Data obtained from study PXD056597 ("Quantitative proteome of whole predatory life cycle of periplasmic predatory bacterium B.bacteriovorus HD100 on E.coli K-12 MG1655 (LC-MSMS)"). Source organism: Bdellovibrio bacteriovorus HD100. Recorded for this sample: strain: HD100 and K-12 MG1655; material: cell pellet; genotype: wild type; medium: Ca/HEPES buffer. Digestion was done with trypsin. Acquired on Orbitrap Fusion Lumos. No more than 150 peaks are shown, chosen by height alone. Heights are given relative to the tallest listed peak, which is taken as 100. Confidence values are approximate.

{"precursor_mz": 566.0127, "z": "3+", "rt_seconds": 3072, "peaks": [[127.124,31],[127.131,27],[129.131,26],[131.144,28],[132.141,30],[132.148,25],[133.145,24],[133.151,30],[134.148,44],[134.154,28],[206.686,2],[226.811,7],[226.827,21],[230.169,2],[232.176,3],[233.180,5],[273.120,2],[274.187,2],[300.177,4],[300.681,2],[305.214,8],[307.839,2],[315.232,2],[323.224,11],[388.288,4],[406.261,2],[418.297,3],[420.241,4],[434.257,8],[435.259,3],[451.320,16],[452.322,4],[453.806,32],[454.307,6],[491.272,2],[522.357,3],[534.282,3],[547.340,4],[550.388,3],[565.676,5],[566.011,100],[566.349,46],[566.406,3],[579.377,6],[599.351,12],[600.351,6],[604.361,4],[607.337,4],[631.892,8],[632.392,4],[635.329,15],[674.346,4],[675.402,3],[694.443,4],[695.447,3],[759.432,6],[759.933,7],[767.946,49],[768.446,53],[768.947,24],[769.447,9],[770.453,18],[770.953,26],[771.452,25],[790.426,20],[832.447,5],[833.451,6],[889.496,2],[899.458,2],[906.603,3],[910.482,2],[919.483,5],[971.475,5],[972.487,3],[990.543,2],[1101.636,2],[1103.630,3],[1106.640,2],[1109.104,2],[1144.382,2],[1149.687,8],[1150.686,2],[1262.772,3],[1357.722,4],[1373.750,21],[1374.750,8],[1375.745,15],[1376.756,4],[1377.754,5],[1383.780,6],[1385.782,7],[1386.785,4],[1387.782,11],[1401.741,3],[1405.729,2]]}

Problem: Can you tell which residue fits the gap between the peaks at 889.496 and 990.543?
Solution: That is a gap of 101.047, so it matches threonine (T) (residue mass 101.048).

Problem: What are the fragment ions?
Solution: 127.124 reporter, 127.131 reporter, 129.131 reporter, 131.144 reporter, 132.141 reporter, 132.148 reporter, 133.145 reporter, 133.151 reporter, 134.148 reporter, 134.154 reporter, 305.214 whole tag, 406.261 a1, 434.257 b1, 435.259 b1 iso1, 453.806 y5²⁺, 454.307 y5²⁺ iso1, 547.340 b2, 566.011 prec³⁺, 566.349 prec³⁺ iso1, 604.361 b3, 631.892 y9²⁺, 632.392 y9²⁺ iso1, 675.402 b4, 790.426 b5, 889.496 b6, 906.603 y5, 990.543 b7, 1149.687 y8, 1150.686 y8 iso1, 1262.772 y9

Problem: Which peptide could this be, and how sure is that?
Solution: (+304.21)-EIGADVTVK(+304.21)R (near certain, 99%)

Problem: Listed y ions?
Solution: y5, y8 and y9.